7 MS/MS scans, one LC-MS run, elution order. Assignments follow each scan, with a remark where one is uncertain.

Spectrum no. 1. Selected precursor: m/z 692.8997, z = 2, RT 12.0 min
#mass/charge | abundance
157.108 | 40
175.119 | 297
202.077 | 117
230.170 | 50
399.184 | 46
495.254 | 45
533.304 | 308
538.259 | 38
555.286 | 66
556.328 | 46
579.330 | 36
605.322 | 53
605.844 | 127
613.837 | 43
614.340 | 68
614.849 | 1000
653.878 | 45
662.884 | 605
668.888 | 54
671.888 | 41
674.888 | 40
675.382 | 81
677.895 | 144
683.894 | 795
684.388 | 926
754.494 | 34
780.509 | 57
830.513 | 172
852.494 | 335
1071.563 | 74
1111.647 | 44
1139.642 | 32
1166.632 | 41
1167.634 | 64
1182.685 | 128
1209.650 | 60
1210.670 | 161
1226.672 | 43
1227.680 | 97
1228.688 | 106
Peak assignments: nothing assigned
Suggested sequence: no peptide assigned

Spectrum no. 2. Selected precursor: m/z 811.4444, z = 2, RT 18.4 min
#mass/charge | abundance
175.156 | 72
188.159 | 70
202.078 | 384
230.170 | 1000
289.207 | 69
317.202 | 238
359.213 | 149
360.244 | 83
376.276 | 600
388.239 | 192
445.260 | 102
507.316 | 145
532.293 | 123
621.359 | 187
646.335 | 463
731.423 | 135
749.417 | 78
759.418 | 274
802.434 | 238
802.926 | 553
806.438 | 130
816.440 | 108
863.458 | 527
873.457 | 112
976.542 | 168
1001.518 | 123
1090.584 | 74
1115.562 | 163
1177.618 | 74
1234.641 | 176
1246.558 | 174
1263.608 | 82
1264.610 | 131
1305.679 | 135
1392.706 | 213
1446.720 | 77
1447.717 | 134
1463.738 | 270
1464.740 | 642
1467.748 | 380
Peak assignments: intact tag (230.17), a1 (289.21), b1 (317.20), a2 (360.24), y1 (376.28), b2 (388.24), b3 (445.26), y2 (507.32), b4 (532.29), y3 (621.36), b5 (646.34), a6 (731.42), y4 (749.42), b6 (759.42), p-H2O++ (802.43), p-NH3++ (802.93), y5 (806.44), b7 (816.44), y6 (863.46), b8 (873.46), y7 (976.54), b9 (1001.52), y8 (1090.58), b10 (1115.56), y9 (1177.62), y10 (1234.64), y11 (1305.68)
Suggested sequence: [TMT6plex]-SAGSNIGGQNMK[TMT6plex]
Confidence in the match: 90%
PTMs: a TMT 6/10/11-plex tag on the N-terminus and a TMT 6/10/11-plex tag on K12

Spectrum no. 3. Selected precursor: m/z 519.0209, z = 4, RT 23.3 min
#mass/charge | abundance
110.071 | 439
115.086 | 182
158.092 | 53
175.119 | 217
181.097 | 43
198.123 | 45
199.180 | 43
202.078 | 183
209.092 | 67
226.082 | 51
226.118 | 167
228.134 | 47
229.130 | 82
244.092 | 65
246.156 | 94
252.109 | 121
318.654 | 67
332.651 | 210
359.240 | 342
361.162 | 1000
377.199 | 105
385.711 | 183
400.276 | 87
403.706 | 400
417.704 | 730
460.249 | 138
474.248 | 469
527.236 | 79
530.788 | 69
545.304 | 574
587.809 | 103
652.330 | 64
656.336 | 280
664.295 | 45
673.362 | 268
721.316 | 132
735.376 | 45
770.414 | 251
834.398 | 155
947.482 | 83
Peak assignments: H immonium (110.07), y1-NH3 (158.09), y1 (175.12), PQ-CO internal (198.12), NE-H2O internal (226.08), PQ internal (226.12), IN internal (228.13), y2-NH3 (229.13), NE internal (244.09), y2 (246.16), b2 (252.11), b6++ (332.65), y3 (359.24), b7++ (361.16), y7-NH3++ (377.20), y7++ (385.71), b8++ (417.70), b9++ (474.25), b5 (527.24), b10++ (530.79), y5 (545.30), b11++ (587.81), b12++ (652.33), y6-NH3 (656.34), b6 (664.30), y6 (673.36), b7 (721.32), y7 (770.41), b8 (834.40), b9 (947.48)
Suggested sequence: HNFAGHGIIINEPQADIAR
Confidence in the match: 99%
PTMs: none

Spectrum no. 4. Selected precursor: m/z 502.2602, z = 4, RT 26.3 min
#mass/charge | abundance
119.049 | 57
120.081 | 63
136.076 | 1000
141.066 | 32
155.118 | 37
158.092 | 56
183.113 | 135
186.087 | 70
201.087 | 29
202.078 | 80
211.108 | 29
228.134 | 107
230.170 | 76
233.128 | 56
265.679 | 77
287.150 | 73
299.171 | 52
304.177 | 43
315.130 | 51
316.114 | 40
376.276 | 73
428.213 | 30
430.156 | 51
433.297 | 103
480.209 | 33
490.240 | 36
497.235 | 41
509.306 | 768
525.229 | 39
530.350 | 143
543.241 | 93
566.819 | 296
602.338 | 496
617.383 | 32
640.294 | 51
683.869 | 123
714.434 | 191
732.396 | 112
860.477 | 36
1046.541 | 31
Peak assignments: F immonium (120.08), Y immonium (136.08), NA-CO internal (158.09), NA internal (186.09), AE internal (201.09), b2-NH3 (211.11), b2 (228.13), intact tag (230.17), y3++ (265.68), b3 (299.17), FR internal (304.18), NAE internal (315.13), AED internal (316.11), y1 (376.28), b4 (428.21), NAED internal (430.16), y2 (433.30), ADFR internal (490.24), y7++ (509.31), b5-H2O (525.23), y3 (530.35), b5 (543.24), y8++ (566.82), y9++ (602.34), y4 (617.38), b6 (640.29), y10++ (683.87), y5 (714.43), y11++ (732.40)
Suggested sequence: INAEDPYADFRPSPGK[TMT6plex]
Confidence in the match: 99%
PTMs: a TMT 6/10/11-plex tag on K16

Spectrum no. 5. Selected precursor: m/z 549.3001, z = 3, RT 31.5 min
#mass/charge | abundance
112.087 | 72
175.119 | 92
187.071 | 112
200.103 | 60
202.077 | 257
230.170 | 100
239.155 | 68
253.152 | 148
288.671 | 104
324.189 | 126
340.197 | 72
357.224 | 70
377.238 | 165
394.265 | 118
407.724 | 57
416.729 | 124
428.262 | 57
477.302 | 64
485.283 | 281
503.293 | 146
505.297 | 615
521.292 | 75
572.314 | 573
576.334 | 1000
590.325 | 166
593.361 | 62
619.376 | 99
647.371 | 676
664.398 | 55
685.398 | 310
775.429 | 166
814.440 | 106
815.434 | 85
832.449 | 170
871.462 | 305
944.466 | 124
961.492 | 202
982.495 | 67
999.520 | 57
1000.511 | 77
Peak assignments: R-NH3 immonium (112.09), y1 (175.12), GE internal (187.07), QA internal (200.10), intact tag (230.17), y3-NH3 (340.20), y3 (357.22), b1 (377.24), y8++ (407.72), y4 (428.26), a2 (477.30), y5 (485.28), b2 (505.30), y6 (572.31), b3 (576.33), a4 (619.38), b4 (647.37), y7 (685.40), b5 (775.43), y8 (814.44), b6 (832.45), y9 (871.46), b7-NH3 (944.47), b7 (961.49), y10-NH3 (982.50), y10 (999.52)
Suggested sequence: [TMT6plex]-FQAAQGELSGALS[Dehydrated]R
Confidence in the match: 85%
PTMs: a TMT 6/10/11-plex tag on the N-terminus and dehydration on S13

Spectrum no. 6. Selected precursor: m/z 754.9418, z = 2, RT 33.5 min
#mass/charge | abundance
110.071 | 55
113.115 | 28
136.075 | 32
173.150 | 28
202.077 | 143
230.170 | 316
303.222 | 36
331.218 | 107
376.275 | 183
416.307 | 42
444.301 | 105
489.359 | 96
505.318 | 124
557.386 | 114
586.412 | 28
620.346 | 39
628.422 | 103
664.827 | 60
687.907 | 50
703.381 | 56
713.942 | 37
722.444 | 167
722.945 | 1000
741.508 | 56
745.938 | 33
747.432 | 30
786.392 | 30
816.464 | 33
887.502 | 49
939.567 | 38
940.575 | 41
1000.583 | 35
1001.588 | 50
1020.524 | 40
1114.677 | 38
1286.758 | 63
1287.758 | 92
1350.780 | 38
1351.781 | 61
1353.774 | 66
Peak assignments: intact tag (230.17), a1 (303.22), b1 (331.22), y1 (376.28), a2 (416.31), b2 (444.30), y2 (505.32), b3 (557.39), y3 (620.35), b4 (628.42), y4-CH4SO (703.38), p-CH4SO++ (722.44), p-CH4SO++ M+1 (722.95), b5 (741.51), y5-CH4SO (816.46), y6-CH4SO (887.50), b7-CH4SO (939.57), b7-CH4SO M+1 (940.58), y7-CH4SO (1000.58), y7-CH4SO M+1 (1001.59)
Suggested sequence: [TMT6plex]-TILALM[Oxidation]DEK[TMT6plex] as its M+1 isotope
Confidence in the match: 90%
PTMs: a TMT 6/10/11-plex tag on the N-terminus, oxidation on M6 and a TMT 6/10/11-plex tag on K9

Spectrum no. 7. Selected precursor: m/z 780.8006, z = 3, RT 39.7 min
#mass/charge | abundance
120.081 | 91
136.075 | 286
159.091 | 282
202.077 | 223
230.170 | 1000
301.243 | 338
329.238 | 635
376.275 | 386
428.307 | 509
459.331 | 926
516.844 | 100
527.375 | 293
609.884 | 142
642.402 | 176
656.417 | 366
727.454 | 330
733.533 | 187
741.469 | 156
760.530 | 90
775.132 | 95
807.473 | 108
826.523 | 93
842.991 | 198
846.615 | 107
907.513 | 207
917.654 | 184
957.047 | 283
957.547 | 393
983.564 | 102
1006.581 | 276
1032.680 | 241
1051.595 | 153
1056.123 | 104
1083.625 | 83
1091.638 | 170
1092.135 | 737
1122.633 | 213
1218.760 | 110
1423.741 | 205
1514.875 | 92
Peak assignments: W immonium (159.09), intact tag (230.17), a1 (301.24), b1 (329.24), y1 (376.28), b2 (428.31), y4++ (459.33), y5++ (516.84), b3 (527.38), y6++ (609.88), b4 (656.42), b5 (727.45), y2 (733.53), p-NH3+++ (775.13), y11++ (807.47), b6 (826.52), y12++ (842.99), y3 (846.62), y13++ (907.51), y4 (917.65), y14++ (957.05), y14++ M+1 (957.55), y15++ (1006.58), y5 (1032.68), b9 (1051.60), b10 (1122.63), y6 (1218.76), b12 (1423.74), y10 (1514.88)
Suggested sequence: [TMT6plex]-VVVEAVN[Ammonia-loss]GAAWDALK[TMT6plex]K[TMT6plex]
Confidence in the match: 70%

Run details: The sample was prepared from Chryseobacterium sp. P567. A doxycycline-degrading bacterium, Chryseobacterium sp. WX1, was studied to understand the molecular basis of doxycycline degradation. Cells were grown in triplicate in degradation medium with or without doxycycline (50 mg/L) for 24 h, and proteomes were compared by TMT-labelled quantitative proteomics, with the pooled TMT sample fractionated into 14 runs. Sample details: strain: WX1; material: cells; time: 24 h; medium: doxycycline degradation medium. Digested with trypsin. Setup: Orbitrap Exploris 480, HCD.